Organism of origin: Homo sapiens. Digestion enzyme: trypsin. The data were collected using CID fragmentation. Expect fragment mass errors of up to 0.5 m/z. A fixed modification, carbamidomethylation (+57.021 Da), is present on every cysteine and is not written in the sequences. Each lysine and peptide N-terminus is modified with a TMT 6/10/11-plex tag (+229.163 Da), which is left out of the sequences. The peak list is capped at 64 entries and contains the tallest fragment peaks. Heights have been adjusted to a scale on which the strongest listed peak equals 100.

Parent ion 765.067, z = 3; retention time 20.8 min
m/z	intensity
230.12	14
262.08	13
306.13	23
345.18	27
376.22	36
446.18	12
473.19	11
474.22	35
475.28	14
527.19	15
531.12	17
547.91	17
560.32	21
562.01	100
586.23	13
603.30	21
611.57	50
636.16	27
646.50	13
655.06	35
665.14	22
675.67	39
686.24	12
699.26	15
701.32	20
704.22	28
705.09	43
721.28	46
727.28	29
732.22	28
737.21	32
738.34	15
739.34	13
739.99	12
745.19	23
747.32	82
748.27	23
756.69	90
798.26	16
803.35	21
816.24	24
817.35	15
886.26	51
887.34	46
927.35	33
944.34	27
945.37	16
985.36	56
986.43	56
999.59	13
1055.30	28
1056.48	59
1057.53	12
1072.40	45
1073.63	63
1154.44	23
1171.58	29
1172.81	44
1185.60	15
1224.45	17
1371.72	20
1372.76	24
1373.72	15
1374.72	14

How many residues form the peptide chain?
Peptide length = 18 residues.

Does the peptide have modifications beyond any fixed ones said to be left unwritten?
No, none.

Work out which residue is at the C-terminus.
Arginine, i.e. R.

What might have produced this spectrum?
1. NVENAEVHVQQANQQLSR | almost certain

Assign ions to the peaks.
y2+ = 262.08 | b8++ = 562.01 | y10++ = 586.23 | b9++ = 611.57 | y11++ = 655.06 | b10++ = 675.67 | b4+ = 686.24 | y12++ = 704.22 | y6-H2O+ = 727.28 | y6+ = 745.19 | y7-H2O+ = 798.26 | y7+ = 816.24 | y7+ iso1 = 817.35 | b6+ = 886.26 | y8+ = 944.34 | y8+ iso1 = 945.37 | b7+ = 985.36 | y9+ = 1072.40 | y10+ = 1171.58

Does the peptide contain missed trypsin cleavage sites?
None were missed.

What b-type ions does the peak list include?
b4, b6, b7, b8, b9 and b10.